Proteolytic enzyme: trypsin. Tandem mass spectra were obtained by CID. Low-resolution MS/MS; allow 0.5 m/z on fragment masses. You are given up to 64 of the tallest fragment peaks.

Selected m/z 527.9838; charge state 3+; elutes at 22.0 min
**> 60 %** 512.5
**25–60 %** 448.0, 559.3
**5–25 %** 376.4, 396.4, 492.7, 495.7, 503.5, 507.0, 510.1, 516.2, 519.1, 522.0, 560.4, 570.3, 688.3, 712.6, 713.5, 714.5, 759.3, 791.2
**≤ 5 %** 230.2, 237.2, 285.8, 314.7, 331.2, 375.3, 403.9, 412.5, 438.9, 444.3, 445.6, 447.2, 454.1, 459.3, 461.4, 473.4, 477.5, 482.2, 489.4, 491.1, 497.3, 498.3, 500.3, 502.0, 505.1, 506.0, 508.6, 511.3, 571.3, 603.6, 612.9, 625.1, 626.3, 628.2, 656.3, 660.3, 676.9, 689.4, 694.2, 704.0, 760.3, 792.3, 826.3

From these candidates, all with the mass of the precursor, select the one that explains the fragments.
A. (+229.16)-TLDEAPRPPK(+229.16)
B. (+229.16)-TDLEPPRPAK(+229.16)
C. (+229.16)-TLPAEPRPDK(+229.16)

A; (+229.16)-TLDEAPRPPK(+229.16). Matched b and y ions stand at 16 for A, 9 for B and 8 for C.

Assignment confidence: confident
Explained peaks: 376.4: y1 +K(+229.16) | 473.4: y2 +P | 570.3: y3 +P | 448.0: y6++ +APR | 512.5: y7++ +E | 626.3: y9++ +LD | 331.2: b1 +(+229.16)-T | 444.3: b2 +L | 559.3: b3 +D | 688.3: b4 +E | 759.3: b5 +A | 507.0: b7++ +PR | 560.4: b3 isotope | 571.3: y3 isotope | 689.4: b4 isotope | 760.3: b5 isotope